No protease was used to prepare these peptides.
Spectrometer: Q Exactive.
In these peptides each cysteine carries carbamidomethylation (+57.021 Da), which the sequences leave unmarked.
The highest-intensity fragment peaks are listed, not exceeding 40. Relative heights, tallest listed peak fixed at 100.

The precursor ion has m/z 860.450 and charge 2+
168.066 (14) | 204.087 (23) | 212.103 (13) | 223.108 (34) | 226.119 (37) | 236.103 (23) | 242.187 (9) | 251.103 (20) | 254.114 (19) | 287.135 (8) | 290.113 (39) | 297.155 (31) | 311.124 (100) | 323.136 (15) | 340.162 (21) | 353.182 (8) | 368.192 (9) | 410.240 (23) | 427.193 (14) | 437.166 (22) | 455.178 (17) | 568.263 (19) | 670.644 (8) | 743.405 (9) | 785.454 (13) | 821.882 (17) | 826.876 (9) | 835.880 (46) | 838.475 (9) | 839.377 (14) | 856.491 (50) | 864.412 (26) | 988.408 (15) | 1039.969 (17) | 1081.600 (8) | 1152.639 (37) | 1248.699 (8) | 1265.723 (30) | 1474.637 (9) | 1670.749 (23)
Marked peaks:
311.124 y2
856.491 b8
226.119 internal PQ
1152.639 b11
223.108 internal SY-CO
297.155 internal APQ
1265.723 b12
864.412 y8
410.240 internal PQAI
437.166 y4-H2O
251.103 internal SY
568.263 y5
455.178 y4
785.454 b7
242.187 b2
368.192 internal APQA
838.475 b8-H2O
1081.600 b10
1248.699 b12-NH3
287.135 internal TNA
Proposed peptide: IKINTTNAPQAIGSYE
ID confidence: 90%
Modified residues: none; Elemental formula: C75H122N20O26; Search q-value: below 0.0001; Protein match: Reactive intermediate/imine deaminase family protein (FTL_1498, A0AAI8FTS5); Taxon: Francisella tularensis; Precursor neutral mass: 1718.885 Da; Order taken from the database: I1-K2, I3-N7, P9-Q10, G13-S14, Y15-E16